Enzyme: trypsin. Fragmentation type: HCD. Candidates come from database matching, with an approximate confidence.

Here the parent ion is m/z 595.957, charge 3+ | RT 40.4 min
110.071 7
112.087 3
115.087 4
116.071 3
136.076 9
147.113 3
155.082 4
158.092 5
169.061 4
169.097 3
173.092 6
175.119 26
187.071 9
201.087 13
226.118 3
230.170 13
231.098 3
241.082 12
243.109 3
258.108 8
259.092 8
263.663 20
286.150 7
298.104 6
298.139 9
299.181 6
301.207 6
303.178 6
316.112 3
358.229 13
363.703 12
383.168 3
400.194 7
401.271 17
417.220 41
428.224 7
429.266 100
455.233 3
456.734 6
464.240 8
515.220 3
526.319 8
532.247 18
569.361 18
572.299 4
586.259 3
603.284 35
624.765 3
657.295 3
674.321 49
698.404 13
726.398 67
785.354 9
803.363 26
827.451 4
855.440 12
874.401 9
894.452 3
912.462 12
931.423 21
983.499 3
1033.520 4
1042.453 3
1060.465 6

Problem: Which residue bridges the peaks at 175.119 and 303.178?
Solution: The two peaks differ by 128.059; this matches glutamine (Q), residue mass 128.059.

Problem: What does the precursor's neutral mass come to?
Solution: Using (m/z − 1.00728) × 3, the mass is 1784.849 Da.

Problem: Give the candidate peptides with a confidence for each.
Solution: [TMT6plex]-AGAPAEEGAEAADNQR
Conf.: 0.99
Alternative assignments: none in contention

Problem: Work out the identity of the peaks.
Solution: [(429.266, "b3"), (726.398, "b6"), (674.321, "y6"), (417.220, "y3"), (603.284, "y5"), (175.119, "y1"), (803.363, "y7"), (931.423, "y9"), (532.247, "y4"), (401.271, "a3"), (230.170, "intact tag"), (358.229, "b2"), (201.087, "internal AE"), (698.404, "a6"), (855.440, "b7"), (912.462, "b8"), (241.082, "internal EE-H2O"), (298.139, "internal PAE"), (874.401, "y8"), (785.354, "y7-H2O"), (187.071, "internal EG"), (259.092, "internal EE"), (526.319, "b4"), (258.108, "internal EGA"), (400.194, "y3-NH3"), (286.150, "y2-NH3"), (301.207, "b1"), (173.092, "internal AE-CO"), (303.178, "y2"), (298.104, "internal EEG-H2O"), (1060.465, "y10"), (158.092, "y1-NH3"), (169.061, "internal EG-H2O"), (827.451, "a7"), (112.087, "imm(R-NH3)"), (316.112, "internal EEG"), (657.295, "y6-NH3"), (983.499, "b9"), (169.097, "internal AP"), (586.259, "y5-NH3"), (515.220, "y4-NH3"), (1042.453, "y10-H2O"), (226.118, "internal GAP"), (894.452, "b8-H2O"), (243.109, "internal NQ"), (231.098, "internal EE-CO")]

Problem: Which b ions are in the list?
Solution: b1, b2, b3, b4, b6, b7, b8 and b9.

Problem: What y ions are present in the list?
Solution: y1, y2, y3, y4, y5, y6, y7, y8, y9 and y10.

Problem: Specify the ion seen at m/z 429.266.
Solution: Ion b3 is the peak at m/z 429.266: the first 3 residues (AGA), charge 1+.

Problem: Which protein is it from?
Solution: Coiled-coil domain-containing protein 8 (CCDC8, Q9H0W5), residues 345 to 360.